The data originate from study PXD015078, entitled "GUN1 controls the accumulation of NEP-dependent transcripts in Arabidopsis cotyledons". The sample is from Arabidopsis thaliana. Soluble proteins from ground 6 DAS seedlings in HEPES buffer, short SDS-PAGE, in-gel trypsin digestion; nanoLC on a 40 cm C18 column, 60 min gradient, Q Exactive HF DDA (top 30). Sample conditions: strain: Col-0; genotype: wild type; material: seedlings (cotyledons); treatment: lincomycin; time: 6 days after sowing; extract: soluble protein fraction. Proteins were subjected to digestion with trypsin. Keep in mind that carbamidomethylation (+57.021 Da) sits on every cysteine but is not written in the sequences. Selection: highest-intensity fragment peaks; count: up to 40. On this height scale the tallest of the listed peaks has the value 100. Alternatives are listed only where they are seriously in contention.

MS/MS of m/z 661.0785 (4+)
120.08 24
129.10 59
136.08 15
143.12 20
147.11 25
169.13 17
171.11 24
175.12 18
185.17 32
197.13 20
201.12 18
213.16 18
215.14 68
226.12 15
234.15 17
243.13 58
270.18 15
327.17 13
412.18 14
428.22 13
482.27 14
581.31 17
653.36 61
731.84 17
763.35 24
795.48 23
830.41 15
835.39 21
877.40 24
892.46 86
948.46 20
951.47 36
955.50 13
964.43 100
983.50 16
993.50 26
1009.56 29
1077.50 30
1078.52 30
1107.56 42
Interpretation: AVVRPGGGDSSPVDGDQVIYHCTVR
Probability: 0.90
Could also be: none
PTMs: only the fixed ones | Formula: C111H177N35O38S | Precursor mass error: +5.1 ppm | Intensity explained: 17% | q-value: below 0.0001 | Stretches of unproven order: A1-V2, R4-S11, P12-V13, D14-V18, Y20-V24
Assigned peaks:
  175.12 y1 +R
  835.39 y6
  948.46 y7 +I
  731.84 y12++
  171.11 b2 +AV
  270.18 b3 +V
  983.50 b11
  581.31 b13-H2O++
  143.12 a2
  955.50 a11
  136.08 imm Y